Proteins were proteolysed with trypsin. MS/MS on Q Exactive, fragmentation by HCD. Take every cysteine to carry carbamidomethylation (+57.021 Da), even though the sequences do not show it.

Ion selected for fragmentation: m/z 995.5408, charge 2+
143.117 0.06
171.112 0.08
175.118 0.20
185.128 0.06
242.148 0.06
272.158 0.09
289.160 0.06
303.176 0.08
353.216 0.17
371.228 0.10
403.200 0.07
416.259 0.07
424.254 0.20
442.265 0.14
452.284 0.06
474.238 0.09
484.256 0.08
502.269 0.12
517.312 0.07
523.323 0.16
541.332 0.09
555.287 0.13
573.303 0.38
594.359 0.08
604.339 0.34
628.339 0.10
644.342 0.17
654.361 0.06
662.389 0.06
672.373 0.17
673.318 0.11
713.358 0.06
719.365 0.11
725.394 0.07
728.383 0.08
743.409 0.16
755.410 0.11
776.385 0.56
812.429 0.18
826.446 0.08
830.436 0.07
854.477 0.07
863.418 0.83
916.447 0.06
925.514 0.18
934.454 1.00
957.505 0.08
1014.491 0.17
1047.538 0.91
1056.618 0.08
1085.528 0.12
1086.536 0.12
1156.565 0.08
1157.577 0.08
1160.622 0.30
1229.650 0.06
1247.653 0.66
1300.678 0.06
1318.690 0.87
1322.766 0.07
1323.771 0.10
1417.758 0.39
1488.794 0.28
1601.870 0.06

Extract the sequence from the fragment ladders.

Precursor m/z 995.5408 at 2+ works out to 1989.067 Da neutral mass.

y-ion ladder, read starting at the C-terminus, from H2O plus a proton (19.018):
y1 175.118: +156.100 = R
y2 303.176: +128.058 = Q
y3 416.259: +113.083 = L/I
y4 517.312: +101.053 = T
y5 604.339: +87.027 = S
y6 719.365: +115.026 = D
y7 776.385: +57.020 = G
y8 863.418: +87.033 = S
y9 934.454: +71.036 = A
y10 1047.538: +113.084 = L/I
y11 1160.622: +113.084 = L/I
y12 1247.653: +87.031 = S
y13 1318.690: +71.037 = A
y14 1417.758: +99.068 = V
y15 1488.794: +71.036 = A
y16 1601.870: +113.076 = L/I
Spacing between the final y ion and MH+: 388.20 = a gap, not read here

b series, N-terminal residue first, counted from a proton (1.007):
b2 171.112: +170.105 = a mass that would fit A + V, or G + L/I
b? 502.269: +331.157 = a gap, not read here
b? 573.303: +71.034 = A
b? 672.373: +99.070 = V
b? 743.409: +71.036 = A
b? 830.436: +87.027 = S

The complement of y 1601.870 lies 218.10 from b 171.112: a mass that would fit A + F

Reading, N- to C-terminus: [170.105][218.10]LAVASLLASGDSTLQR (unresolved stretches are given as masses). Any L could be I.

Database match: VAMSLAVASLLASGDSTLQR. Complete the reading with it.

Gap 170.105 -> VA (170.106)
Gap 218.10 -> MS (218.073)
Peptide mass: 1989.056 Da (calculated).

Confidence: good, 90%
Ions assigned:
a2: 143.117
b2: 171.112
y1: 175.118
internal-LA: 185.128
internal-LQ: 242.148
internal-SLA: 272.158
y2: 303.176
internal-SLAV: 371.228
internal-AMSL: 403.200
y3: 416.259
b5-H2O: 484.256
b5: 502.269
y4: 517.312
b6: 573.303
y5: 604.339
b7-H2O: 654.361
b7: 672.373
y6: 719.365
b8-H2O: 725.394
b8: 743.409
y7: 776.385
b9-H2O: 812.429
b9: 830.436
y8: 863.418
y9-H2O: 916.447
b10-H2O: 925.514
y9: 934.454
y10: 1047.538
y11: 1160.622
y12-H2O: 1229.650
y12: 1247.653
y13-H2O: 1300.678
y13: 1318.690
y14: 1417.758
y15: 1488.794
y16: 1601.870